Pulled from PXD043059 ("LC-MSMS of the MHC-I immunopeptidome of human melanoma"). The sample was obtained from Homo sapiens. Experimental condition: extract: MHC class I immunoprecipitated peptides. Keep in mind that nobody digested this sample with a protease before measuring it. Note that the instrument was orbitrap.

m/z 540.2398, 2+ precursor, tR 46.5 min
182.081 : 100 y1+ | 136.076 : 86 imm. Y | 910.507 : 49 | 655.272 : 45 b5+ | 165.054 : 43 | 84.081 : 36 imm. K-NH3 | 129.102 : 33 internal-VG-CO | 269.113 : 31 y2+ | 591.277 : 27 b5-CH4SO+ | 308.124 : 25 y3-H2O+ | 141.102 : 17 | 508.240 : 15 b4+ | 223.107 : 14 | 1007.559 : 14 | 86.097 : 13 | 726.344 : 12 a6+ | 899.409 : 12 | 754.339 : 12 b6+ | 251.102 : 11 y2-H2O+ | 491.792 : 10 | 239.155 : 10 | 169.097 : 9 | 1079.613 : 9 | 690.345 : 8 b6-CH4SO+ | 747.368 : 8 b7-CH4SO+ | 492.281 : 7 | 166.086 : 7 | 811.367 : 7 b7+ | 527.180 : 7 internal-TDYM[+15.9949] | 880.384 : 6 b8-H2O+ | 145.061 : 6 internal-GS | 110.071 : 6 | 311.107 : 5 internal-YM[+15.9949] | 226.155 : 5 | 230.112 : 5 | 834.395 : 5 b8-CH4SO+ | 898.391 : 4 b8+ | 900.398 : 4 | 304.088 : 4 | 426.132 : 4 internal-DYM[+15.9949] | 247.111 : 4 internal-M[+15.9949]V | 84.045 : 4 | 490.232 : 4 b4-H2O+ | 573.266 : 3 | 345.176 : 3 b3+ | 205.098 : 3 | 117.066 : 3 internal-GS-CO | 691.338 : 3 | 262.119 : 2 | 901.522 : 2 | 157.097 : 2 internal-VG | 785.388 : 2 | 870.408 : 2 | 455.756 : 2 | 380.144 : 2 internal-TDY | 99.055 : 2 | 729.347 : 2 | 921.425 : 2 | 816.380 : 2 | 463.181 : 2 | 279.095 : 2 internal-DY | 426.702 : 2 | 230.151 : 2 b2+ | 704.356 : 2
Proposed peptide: KTDYM[+15.9949]VGSY - confident, 99%
Chemical formula: C47H70N10O17S; Explained intensity: 65%; Bonds covered: 7 of 8; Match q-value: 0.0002